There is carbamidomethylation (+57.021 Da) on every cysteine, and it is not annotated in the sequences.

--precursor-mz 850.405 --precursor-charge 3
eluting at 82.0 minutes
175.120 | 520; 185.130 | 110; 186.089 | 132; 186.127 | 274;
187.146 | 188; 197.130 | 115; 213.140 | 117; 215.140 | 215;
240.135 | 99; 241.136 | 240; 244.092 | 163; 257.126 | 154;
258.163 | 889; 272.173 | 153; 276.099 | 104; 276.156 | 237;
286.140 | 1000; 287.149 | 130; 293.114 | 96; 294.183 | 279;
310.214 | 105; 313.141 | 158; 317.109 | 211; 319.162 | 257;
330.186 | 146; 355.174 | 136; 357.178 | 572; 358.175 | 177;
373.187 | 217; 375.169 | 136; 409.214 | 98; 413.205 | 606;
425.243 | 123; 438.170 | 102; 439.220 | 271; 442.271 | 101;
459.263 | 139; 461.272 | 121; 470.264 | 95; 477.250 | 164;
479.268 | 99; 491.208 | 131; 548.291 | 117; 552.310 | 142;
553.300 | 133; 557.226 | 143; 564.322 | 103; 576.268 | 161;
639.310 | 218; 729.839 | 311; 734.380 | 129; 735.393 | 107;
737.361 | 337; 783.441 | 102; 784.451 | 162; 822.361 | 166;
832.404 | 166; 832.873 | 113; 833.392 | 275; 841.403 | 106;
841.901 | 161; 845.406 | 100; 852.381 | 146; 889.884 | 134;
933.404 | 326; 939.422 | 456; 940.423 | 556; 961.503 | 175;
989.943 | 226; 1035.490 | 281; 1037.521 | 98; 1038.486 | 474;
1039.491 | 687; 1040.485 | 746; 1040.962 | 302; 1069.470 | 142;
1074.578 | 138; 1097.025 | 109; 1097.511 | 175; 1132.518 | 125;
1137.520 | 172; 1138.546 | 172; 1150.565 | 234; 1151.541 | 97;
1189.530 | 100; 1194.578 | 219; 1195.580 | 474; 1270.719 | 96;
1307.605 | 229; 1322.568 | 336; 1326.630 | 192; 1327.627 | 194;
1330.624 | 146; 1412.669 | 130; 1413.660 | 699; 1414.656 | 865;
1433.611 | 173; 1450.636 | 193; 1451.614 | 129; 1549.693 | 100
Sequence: DGLALTLSNDVQGDDGRPAYGDGKD
How sure: strong
Competing matches: none close
PTMs: none | Theoretical neutral mass: 2548.1678 Da | Bonds covered: 14 of 24 | Residues whose order the peaks leave open: D1-L3, G13-D15, G16-R17, P18-Y20, G21-D22, G23-D25
Fragment assignments:
286.140 b_3
317.109 SND internal
319.162 y_3
357.178 b_4
358.175 GDGK internal
442.271 a_5
470.264 b_5
491.208 y_5
553.300 b_6-H2O
822.361 y_8
832.873 y_16(2+)
889.884 y_17(2+)
933.404 y_18(2+)
989.943 y_19(2+)
1035.490 y_10
1040.485 y_20(2+)
1097.025 y_21(2+)
1132.518 y_22(2+)
1322.568 y_13
1433.611 y_14-NH3
1450.636 y_14
1549.693 y_15

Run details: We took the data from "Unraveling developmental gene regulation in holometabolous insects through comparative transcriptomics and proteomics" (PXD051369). The sample was sourced from Bombyx mori. Experimental condition: material: whole animal; time: pupa, day 3 post-pupation; stage: pupa. The digestion used trypsin. MS2 spectra: HCD, acquired on Orbitrap Exploris 480.